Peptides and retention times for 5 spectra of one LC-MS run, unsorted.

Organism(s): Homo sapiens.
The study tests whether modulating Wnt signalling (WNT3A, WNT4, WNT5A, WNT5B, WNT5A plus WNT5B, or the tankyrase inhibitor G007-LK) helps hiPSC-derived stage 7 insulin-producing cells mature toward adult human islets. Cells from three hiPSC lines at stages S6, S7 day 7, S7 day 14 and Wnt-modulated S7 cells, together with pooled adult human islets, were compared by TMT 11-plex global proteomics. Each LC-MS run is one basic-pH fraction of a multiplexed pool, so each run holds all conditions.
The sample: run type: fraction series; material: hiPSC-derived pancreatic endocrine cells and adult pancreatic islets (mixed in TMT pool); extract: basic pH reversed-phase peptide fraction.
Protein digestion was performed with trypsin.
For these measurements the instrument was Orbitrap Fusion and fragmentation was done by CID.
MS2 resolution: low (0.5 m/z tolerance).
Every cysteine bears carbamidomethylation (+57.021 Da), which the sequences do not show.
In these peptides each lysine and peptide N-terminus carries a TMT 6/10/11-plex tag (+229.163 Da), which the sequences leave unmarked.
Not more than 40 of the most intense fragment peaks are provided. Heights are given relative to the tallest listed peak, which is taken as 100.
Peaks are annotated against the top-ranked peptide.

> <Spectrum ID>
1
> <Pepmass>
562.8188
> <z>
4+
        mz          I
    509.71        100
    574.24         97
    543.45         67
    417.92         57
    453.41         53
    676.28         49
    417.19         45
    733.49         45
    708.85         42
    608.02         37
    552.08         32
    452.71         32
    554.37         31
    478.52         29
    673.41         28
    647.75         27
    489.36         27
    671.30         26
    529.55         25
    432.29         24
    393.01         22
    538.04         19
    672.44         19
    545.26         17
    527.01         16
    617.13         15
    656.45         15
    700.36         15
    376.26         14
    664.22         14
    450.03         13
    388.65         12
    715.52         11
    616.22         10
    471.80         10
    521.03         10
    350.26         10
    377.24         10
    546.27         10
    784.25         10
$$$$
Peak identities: 376.26: y1, 543.45: b3, 552.08: b8(2+), 574.24: y8(2+), 647.75: y9(2+), 671.30: b4, 676.28: y10(2+), 708.85: b11(2+)
Leading candidate: ALEQLNGFELAGRPM(+15.99)K (0.99)
Recorded at 126.4 min

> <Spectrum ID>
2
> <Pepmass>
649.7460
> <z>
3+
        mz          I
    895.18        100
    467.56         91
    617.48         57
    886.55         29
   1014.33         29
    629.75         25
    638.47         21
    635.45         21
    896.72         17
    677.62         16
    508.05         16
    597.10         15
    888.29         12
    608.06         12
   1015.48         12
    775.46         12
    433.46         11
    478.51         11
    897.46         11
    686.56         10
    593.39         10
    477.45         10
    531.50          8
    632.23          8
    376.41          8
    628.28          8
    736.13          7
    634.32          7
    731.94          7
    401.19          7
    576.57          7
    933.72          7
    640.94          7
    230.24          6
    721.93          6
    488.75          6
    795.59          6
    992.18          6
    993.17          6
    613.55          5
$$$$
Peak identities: 376.41: y1, 467.56: y4(2+) or b2-H2O, 477.45: y2, 508.05: b7(2+), 576.57: y3, 608.06: y7-H2O(2+), 677.62: b8-H2O(2+), 686.56: b8(2+), 731.94: y9(2+), 736.13: b9(2+), 933.72: y4
Leading candidate: VRTELADKVTK (0.95)
Recorded at 64.7 min

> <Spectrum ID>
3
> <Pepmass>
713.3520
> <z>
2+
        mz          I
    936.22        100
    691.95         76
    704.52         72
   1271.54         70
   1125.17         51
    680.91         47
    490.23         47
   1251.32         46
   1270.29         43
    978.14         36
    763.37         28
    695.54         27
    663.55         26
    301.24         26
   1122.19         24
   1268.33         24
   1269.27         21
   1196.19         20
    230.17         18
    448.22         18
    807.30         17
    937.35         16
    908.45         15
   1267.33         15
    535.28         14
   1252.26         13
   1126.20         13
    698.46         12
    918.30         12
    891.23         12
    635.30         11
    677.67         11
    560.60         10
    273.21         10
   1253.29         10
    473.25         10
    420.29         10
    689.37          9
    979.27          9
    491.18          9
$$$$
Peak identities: 273.21: a1, 301.24: b1, 420.29: a2, 448.22: b2, 473.25: y3-NH3, 490.23: y3, 491.18: y3 M+1, 535.28: b3, 635.30: a4, 704.52: prec-H2O(2+), 763.37: y6, 807.30: b6, 891.23: y7, 918.30: b7-H2O, 936.22: b7, 937.35: b7 M+1, 978.14: y8, 979.27: y8 M+1, 1125.17: y9, 1126.20: y9 M+1, 1251.32: b9, 1252.26: b9 M+1
Leading candidate: AFSQGSEWER (0.99)
Recorded at 49.5 min

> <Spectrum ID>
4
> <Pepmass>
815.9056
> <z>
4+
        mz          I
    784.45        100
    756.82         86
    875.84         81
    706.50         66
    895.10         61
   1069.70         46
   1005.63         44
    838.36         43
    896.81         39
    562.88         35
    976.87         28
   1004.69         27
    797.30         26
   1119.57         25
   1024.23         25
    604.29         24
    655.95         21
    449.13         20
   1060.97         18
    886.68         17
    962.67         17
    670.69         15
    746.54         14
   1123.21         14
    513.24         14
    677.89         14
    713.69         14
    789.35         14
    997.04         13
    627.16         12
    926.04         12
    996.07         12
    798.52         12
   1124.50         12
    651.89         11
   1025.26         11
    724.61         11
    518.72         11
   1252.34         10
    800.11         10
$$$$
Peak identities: 746.54: y16(3+), 789.35: y17(3+), 797.30: b4, 838.36: y11(2+), 875.84: b12(2+), 895.10: y12(2+), 926.04: b13(2+), 976.87: y13(2+), 996.07: y14-H2O(2+), 1004.69: y14(2+), 1024.23: b6, 1025.26: b6 M+1, 1069.70: y15(2+), 1252.34: b8
Leading candidate: FMCEVQVEGYNYTGM(+15.99)GNSTNKK (0.99)
Recorded at 116.1 min

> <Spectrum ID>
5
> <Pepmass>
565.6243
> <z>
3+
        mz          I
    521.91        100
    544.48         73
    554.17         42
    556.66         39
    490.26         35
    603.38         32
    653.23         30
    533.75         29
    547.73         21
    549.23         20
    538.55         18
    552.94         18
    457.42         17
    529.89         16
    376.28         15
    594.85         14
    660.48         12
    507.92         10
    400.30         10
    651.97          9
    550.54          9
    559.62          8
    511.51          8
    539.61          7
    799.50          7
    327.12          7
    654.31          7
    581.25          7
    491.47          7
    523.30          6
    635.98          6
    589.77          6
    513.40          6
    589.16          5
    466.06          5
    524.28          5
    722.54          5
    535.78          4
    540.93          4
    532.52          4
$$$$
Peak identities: 376.28: y1, 400.30: b5(2+), 457.42: b6(2+), 466.06: b2, 490.26: y2, 521.91: b7(2+), 559.62: prec-H2O(3+), 581.25: b3, 603.38: b8(2+), 653.23: y3, 654.31: y3 M+1, 660.48: b9(2+), 799.50: b5
Leading candidate: HVDAM(+15.99)NEYNK (0.99)
Recorded at 27.5 min